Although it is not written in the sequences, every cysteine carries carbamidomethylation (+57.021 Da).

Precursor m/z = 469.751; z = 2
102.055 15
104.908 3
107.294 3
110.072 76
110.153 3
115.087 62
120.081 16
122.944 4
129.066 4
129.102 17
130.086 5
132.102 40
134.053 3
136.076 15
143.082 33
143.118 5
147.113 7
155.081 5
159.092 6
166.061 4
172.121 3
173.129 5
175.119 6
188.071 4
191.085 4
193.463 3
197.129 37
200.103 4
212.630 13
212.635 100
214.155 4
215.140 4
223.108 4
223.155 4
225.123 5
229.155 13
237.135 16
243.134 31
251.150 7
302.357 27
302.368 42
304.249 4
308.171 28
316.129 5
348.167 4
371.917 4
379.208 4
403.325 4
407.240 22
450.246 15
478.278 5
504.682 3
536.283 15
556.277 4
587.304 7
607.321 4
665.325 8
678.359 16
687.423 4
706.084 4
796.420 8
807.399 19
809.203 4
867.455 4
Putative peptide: AAGIHVEEL, probability 99%
Theoretical neutral mass: 937.4869 Da | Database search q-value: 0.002 | Taxon: Legionella pneumophila | Peptide ends: one end was not made by the enzyme | Residues whose order the peaks leave open: I4-H5, V6-E7
Identified fragments: 102.06 -> Imm-E | 110.07 -> Imm-H | 115.09 -> a2 | 132.10 -> y1 | 143.08 -> b2 | 200.10 -> b3 | 243.13 -> y2-H2O | 308.17 -> internal GIH | 379.21 -> internal AGIH | 407.24 -> internal GIHV | 450.25 -> b5 | 678.36 -> b7 | 796.42 -> y7 | 807.40 -> b8 | 867.46 -> y8

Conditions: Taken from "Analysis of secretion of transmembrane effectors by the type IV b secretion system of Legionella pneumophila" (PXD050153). Organism of origin: Legionella pneumophila. Peptides were produced with trypsin as the protease. MS instrument: Q Exactive | fragmentation: HCD.